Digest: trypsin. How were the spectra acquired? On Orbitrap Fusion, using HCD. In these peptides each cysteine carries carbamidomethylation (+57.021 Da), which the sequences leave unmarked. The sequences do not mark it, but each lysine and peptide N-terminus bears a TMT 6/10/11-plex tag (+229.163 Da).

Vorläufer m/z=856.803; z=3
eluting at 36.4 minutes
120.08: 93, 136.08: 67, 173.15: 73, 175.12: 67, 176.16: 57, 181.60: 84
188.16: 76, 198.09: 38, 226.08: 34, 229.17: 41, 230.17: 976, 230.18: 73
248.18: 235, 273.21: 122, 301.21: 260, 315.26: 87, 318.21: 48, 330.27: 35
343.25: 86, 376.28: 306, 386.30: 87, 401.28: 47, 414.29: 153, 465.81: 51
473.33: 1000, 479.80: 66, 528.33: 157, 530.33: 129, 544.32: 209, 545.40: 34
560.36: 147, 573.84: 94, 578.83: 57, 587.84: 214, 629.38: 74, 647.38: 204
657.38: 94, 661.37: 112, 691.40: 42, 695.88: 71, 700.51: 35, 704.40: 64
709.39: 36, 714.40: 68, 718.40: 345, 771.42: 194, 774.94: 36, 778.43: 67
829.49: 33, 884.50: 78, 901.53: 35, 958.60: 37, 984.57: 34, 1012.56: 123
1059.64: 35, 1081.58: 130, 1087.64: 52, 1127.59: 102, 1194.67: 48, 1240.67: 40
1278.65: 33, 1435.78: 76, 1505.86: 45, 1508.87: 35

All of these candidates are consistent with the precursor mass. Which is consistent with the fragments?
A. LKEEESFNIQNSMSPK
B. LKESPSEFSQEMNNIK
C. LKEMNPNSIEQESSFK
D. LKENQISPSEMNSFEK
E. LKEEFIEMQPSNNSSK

Candidate A. Tally of matched b and y ions: 16 for A, 3 for B, 3 for C, 3 for D and 6 for E.

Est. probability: 99%
Fragment annotation:
* 120.08 = imm(F)
* 230.17 = cleaved tag
* 315.26 = a1+
* 343.25 = b1+
* 376.28 = y1+
* 473.33 = y2+
* 479.80 = b4++
* 544.32 = b5++
* 560.36 = y3+
* 578.83 = b6-H2O++
* 587.84 = b6++
* 661.37 = b7++
* 691.40 = y4+
* 700.51 = b2+
* 709.39 = b8-H2O++
* 718.40 = b8++
* 774.94 = b9++
* 778.43 = y5+
* 958.60 = b4+
* 1059.64 = a5+
* 1087.64 = b5+
* 1435.78 = b8+